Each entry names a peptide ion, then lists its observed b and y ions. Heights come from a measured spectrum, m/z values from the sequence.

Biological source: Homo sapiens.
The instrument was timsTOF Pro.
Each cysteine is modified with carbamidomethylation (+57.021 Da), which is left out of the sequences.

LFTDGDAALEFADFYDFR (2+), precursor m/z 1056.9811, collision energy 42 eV
322.187 614 y2
437.214 688 y3
477.234 565 b4
600.278 606 y4
649.283 557 b6
720.320 336 b7
747.346 999 y5
791.357 941 b8
862.373 524 y6
904.441 565 b9
933.410 778 y7
1033.484 786 b10
1080.479 467 y8
1180.552 336 b11
1209.521 663 y9
1322.605 401 y10
1366.616 369 b13
1393.642 352 y11
1464.679 254 y12

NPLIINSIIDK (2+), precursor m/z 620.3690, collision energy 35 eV
325.187 999 b3
375.224 344 y3
438.271 480 b4
575.340 130 y5
689.383 705 y6
752.430 497 b7
802.467 514 y7
915.551 576 y8
1028.635 226 y9
1093.625 299 b10

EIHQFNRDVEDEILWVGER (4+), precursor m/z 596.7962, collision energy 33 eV
361.183 639 y3
460.251 301 y4
508.251 325 b4
520.749 225 b8²⁺
634.805 479 b10²⁺
646.331 768 y5
692.318 739 b11²⁺
756.839 999 b12²⁺
759.415 331 y6
813.381 520 b13²⁺
872.499 242 y7

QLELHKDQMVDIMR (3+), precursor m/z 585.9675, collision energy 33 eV
419.243 459 y3
534.270 999 y4
568.284 910 y9²⁺
633.339 798 y5
636.813 814 y10²⁺
693.355 588 y11²⁺
764.379 435 y6
814.418 564 y13²⁺
864.457 669 b7
892.438 274 y7
1007.465 637 y8
1135.560 459 y9

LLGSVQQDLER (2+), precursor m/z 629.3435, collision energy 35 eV
371.229 623 b4
532.273 475 y4
660.331 999 y5
788.390 383 y6
887.458 475 y7
974.490 383 y8
1031.512 460 y9
1144.596 361 y10

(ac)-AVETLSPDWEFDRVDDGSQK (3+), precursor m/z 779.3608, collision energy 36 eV
213.123 435 b2
275.171 563 y2
342.166 338 b3
419.225 343 y4
443.214 999 b4
534.252 241 y5
556.298 394 b5
649.279 282 y6
741.336 415 y12²⁺
847.376 394 y14²⁺
890.892 989 y15²⁺
947.434 942 y16²⁺
997.958 553 y17²⁺
1062.479 323 y18²⁺